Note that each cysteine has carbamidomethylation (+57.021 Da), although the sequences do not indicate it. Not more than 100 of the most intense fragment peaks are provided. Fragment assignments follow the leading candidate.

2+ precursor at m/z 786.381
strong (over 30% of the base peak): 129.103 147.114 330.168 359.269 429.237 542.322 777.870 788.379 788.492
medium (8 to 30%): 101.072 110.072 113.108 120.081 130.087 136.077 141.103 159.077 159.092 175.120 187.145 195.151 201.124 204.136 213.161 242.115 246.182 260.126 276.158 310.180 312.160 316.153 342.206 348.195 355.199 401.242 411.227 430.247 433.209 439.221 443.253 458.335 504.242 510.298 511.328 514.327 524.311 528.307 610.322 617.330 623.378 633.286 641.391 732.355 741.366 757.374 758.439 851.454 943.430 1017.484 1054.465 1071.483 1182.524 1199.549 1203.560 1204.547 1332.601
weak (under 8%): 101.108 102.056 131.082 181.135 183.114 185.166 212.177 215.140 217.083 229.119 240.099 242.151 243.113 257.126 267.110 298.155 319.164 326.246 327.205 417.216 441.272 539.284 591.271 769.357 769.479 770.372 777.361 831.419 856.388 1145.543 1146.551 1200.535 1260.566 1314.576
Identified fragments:
ion	m/z
y1+	147.11
y2+	310.18
y3+	411.23
y4+	539.28
y5+	610.32
y6+	741.37
y7+	856.39
y8+	943.43
y9+	1071.48
y10+	1199.55
b2+	159.08
b3+	260.13
y1-H2O+	129.10
y1-NH3+	130.09
y9-NH3+	1054.47
y10-NH3+	1182.52
y10-H2O++	591.27
b3-H2O+	242.12
b4-H2O+	355.20
a2+	131.08
p-H2O++	777.36
p-NH3++	777.87
imm Q	101.07
imm K	101.11
imm Y	136.08
Rank 1: SATIQQSDMAQTYK
Assignment confidence: 0.90
Mods: none
Formula: C65H106N18O25S
Intensity explained: 26%
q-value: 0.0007
Protein match: ATP synthase subunit 5, mitochondrial (ATP5, Q5A7P7)
Cleavage: one end was not made by the enzyme

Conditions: The sample was prepared from Candida albicans. Sample conditions: material: isolated mitochondria; extract: FASP trypsin digest. The proteins were cleaved with trypsin. Mass spectrometer LTQ Orbitrap Elite, fragmentation HCD.